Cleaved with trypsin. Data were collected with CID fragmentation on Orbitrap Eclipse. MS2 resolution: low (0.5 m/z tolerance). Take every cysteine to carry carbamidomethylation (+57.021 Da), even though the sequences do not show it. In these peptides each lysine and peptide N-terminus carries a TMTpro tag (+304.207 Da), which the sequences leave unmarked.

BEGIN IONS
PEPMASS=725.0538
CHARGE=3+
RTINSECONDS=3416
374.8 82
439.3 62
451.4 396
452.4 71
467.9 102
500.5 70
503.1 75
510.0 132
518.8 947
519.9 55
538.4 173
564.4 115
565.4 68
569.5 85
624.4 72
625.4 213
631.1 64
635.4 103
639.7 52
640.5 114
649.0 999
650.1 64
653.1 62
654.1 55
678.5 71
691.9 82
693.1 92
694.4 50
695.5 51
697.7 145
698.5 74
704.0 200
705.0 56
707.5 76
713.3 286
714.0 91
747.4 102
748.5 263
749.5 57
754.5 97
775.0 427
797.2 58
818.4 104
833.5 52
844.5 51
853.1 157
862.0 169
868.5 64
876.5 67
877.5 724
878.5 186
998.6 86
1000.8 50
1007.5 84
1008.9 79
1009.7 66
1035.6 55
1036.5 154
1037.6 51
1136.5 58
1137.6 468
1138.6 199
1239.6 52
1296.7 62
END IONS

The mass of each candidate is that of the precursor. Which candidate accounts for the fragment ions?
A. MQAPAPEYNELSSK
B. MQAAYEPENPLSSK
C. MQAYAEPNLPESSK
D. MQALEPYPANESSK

D. How many b and y ions match? 5 for A, 7 for B, 8 for C and 15 for D.

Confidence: 99%
Peaks accounted for:
y9^2+ 649.0
y7^2+ 518.8
b5 877.5
b7 1137.6
b11^2+ 775.0
y1 451.4
y10^2+ 713.3
b4 748.5
y3 625.4
b7 iso1 1138.6
b5 iso1 878.5
y2 538.4
b13^2+ 862.0
b13-H2O^2+ 853.1
y7 1036.5
y7-H2O^2+ 510.0
b2 564.4
b12^2+ 818.4
b3 635.4
y4 754.5
b7^2+ 569.5
b4^2+ 374.8
y1 iso1 452.4
y5 868.5
y9 1296.7
b4 iso1 749.5
y7 iso1 1037.6